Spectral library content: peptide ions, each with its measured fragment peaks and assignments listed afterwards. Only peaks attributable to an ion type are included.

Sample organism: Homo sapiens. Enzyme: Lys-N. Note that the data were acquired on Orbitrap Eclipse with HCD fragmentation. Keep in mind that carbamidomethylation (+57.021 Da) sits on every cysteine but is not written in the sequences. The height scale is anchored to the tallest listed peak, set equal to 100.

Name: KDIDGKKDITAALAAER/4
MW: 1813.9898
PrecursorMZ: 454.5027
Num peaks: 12
173.092 8 int. TA
175.119 22 y1
223.621 7 y4²⁺
244.129 10 b2
304.160 13 y2
375.197 43 y3
446.234 100 y4
472.236 11 b4
559.318 29 y5
584.324 7 b11-H2O²⁺
593.325 15 b11²⁺
628.843 29 b12²⁺
Est. probability: 99%

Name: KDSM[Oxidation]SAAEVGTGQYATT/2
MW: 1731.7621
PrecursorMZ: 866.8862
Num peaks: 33
120.065 18 y1
136.076 71 imm. Y
159.076 33 int. SA
173.092 27 int. AT
186.087 22 int. GQ
203.103 45 y2-H2O
221.113 65 y2
235.107 18 int. YA
274.139 21 y3-H2O
336.155 19 int. YAT
344.156 15 int. GTGQ
496.719 24 b10²⁺
547.242 32 b11²⁺
565.223 14 b5
566.751 21 b12-H2O²⁺
618.248 22 b6-H2O
630.777 41 b13-H2O²⁺
636.264 28 b6
639.789 29 b13²⁺
689.306 17 b7-H2O
707.303 37 b7
721.320 34 b14²⁺
772.341 22 b8-CH4SO
818.331 18 b8-H2O
836.349 60 b8
871.408 45 b9-CH4SO
935.412 100 b9
992.439 41 b10
1093.483 30 b11
1150.509 30 b12
1278.542 87 b13
1441.632 24 b14
1512.639 27 b15
Est. probability: 99%

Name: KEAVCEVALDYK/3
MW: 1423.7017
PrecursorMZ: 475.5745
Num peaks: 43
129.102 36 y1-H2O
130.086 10 y1-NH3
133.043 41 imm. C(cam)
136.075 16 imm. Y
143.117 5 int. AV-CO
147.112 27 y1
157.134 10 int. AL-CO
171.113 8 int. AV
185.129 8 int. AL
229.119 3 int. EV
230.149 4 a2
240.136 5 b2-H2O
258.145 9 b2
269.646 3 y4²⁺
290.079 17 int. CE
292.165 8 y2-H2O
294.645 6 b5²⁺
300.154 33 int. EAV
310.175 71 y2
329.183 10 b3
331.142 6 int. AVC
389.150 4 int. VCE
399.225 4 int. VALD
400.253 9 a4
407.188 5 y3-H2O
410.237 5 b4-H2O
411.225 8 b4-NH3
425.202 36 y3
428.247 43 b4
460.187 4 int. EAVC
463.215 4 int. ALDY
490.228 6 y8-H2O²⁺
538.285 39 y4
588.279 32 b5
609.323 100 y5
689.325 15 a6
699.304 5 b6-H2O
708.389 32 y6
717.320 67 b6
816.390 13 b7
819.428 8 y7-H2O
837.431 9 y7
887.428 3 b8
Est. probability: 99%